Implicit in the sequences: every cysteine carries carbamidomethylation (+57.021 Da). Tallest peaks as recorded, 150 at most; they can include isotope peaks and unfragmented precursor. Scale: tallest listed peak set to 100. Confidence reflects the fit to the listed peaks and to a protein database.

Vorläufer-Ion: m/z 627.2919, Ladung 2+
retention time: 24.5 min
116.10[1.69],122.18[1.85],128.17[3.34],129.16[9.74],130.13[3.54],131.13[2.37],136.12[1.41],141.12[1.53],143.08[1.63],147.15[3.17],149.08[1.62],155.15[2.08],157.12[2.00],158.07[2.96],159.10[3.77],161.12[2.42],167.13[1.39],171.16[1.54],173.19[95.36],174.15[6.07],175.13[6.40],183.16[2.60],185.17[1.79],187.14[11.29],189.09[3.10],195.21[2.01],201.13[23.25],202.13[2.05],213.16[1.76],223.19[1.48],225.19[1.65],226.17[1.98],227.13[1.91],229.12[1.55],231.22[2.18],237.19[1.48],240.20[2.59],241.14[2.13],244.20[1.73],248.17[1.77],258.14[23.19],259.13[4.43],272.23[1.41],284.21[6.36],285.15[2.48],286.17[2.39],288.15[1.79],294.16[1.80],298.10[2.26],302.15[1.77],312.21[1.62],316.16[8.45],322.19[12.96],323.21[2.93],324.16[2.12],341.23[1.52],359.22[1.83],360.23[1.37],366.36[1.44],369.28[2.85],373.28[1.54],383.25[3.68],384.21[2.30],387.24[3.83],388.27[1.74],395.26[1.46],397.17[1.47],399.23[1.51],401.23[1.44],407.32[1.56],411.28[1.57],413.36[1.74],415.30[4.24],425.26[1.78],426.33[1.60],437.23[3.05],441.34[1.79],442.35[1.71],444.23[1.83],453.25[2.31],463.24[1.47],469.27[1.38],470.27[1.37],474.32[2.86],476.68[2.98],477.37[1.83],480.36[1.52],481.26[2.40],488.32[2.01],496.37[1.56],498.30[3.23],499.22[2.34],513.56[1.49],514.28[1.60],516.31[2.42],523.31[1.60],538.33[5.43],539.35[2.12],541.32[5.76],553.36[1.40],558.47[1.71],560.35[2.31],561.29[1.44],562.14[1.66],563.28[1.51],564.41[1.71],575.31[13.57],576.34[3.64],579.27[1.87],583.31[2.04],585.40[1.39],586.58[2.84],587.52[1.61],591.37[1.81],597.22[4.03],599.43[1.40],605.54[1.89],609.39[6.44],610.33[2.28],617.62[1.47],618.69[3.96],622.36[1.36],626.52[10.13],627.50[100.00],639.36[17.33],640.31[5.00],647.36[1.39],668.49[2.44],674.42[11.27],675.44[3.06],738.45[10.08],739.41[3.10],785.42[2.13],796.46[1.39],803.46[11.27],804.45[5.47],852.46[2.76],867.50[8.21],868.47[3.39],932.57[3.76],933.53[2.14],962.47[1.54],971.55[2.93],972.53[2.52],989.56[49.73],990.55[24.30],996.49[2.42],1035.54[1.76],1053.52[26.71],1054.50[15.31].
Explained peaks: y1 (175.13); y2 (322.19); y3 (437.23); y4 (538.33); y5 (639.36); y6 (738.45); y7 (867.50); y8 (996.49); y9 (1053.52); b2 (201.13); b3 (258.14); b4 (387.24); b5 (516.31); b9 (932.57); y1-H2O (157.12); b2-H2O (183.16); b3-H2O (240.20); b4-H2O (369.28); b5-H2O (498.30); a2 (173.19); a5 (488.32); y4 M+1 (539.35); y5 M+1 (640.31); y6 M+1 (739.41); y7 M+1 (868.47); b9 M+1 (933.53); y9 M+1 (1054.50)
Best match: TVGEEVTTDM(+15.99)R (secure)
PTMs: oxidation on M10 | Formula: C49H84N14O22S | Monoisotopic mass: 1252.5605 Da | Share of listed intensity explained: 37% | Protein: Microtubule-associated protein P320 (P21787) | Taxon: Trypanosoma brucei | Measured neutral mass: 1252.569 Da

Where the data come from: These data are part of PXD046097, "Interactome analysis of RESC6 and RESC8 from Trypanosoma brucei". The sample is from Trypanosoma brucei. The study asks how the organizer protein RESC14 shapes protein interactions within the RNA editing substrate binding complex in Trypanosoma brucei mitochondria. RESC6 and RESC8 were TurboID-tagged in a RESC14 RNAi background, biotinylated mitochondrial proteins were pulled down with streptavidin, and the parental 29-13 cells served as the negative control. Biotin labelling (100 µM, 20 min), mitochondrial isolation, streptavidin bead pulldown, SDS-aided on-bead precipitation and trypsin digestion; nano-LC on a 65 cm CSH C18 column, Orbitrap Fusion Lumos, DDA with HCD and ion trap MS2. Digestion enzyme: trypsin. Which instrument and fragmentation? Orbitrap Fusion Lumos and HCD. Fragments were measured at unit resolution, so match them within 0.5 m/z.